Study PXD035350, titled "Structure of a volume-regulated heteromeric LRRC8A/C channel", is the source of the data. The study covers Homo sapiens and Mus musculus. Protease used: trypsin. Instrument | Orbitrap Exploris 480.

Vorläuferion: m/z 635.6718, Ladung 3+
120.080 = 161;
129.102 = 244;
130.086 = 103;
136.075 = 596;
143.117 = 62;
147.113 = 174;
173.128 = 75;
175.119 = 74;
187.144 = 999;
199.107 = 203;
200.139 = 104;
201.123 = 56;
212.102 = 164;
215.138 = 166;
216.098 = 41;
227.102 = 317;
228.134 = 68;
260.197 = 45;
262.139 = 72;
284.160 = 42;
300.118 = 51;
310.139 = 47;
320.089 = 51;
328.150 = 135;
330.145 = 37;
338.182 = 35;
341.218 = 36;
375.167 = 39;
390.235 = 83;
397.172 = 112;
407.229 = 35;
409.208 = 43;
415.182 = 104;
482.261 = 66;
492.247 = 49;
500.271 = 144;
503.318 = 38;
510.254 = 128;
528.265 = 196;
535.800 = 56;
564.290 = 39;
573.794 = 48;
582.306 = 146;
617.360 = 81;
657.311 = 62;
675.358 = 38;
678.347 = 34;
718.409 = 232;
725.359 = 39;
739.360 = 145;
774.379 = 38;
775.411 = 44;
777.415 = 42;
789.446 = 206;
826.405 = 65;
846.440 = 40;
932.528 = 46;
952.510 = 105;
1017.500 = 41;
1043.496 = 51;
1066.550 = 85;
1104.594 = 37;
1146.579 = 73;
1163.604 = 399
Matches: {"TLPETSLPNYATNLKDK": "99%"}
PTMs: none | Molecular formula: C84H137N21O29 | Calculated mass: 1903.9891 Da | Mass error: +2.3 ppm | Intensity explained: 74% | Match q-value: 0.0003
Annotation: 147.11 is y1, 262.14 is y2, 390.24 is y3, 503.32 is y4, 617.36 is y5, 718.41 is y6, 789.45 is y7, 952.51 is y8, 1066.55 is y9, 1163.60 is y10, 582.31 is y10++, 564.29 is y15+++, 215.14 is b2, 129.10 is y1-H2O, 130.09 is y1-NH3, 1146.58 is y10-NH3, 573.79 is y10-NH3++, 187.14 is a2, 173.13 is internal SL-CO, 199.11 is internal PE-CO, 200.14 is internal NL-CO, 201.12 is internal SL, 212.10 is internal PN, 216.10 is internal TN, 227.10 is internal PE, 228.13 is internal NL, 310.14 is internal PET-H2O, 328.15 is internal PET, 375.17 is internal PNY, 415.18 is internal PETS, 528.27 is internal PETSL, 136.08 is imm Y